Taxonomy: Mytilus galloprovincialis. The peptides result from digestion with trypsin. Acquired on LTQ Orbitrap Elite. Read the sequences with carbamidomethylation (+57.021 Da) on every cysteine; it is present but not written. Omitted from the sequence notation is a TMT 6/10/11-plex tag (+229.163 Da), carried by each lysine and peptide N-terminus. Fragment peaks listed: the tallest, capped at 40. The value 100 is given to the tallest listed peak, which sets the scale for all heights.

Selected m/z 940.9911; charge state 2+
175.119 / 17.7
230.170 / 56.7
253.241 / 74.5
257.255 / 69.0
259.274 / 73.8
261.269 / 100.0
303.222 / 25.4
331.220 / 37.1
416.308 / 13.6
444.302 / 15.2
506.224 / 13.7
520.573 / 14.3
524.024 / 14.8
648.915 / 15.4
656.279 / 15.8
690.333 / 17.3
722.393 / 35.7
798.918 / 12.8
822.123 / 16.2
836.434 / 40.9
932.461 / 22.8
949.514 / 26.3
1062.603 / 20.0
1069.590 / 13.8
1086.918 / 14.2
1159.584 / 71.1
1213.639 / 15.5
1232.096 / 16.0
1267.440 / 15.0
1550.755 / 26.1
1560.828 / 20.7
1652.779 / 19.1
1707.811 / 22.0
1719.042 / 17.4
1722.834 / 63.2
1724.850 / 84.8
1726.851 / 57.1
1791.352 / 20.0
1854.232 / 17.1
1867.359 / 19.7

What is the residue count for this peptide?
Peptide length = 13 residues.

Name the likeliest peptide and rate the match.
1. TLYDNLLEQNLCR [confident, 99%]

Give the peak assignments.
1159.584 y9, 230.170 tag ion, 836.434 b5, 331.220 b1, 722.393 b4, 949.514 b6, 1550.755 y12, 303.222 a1, 932.461 y7, 1062.603 b7, 175.119 y1, 690.333 y5, 444.302 b2, 506.224 LYDN internal, 416.308 a2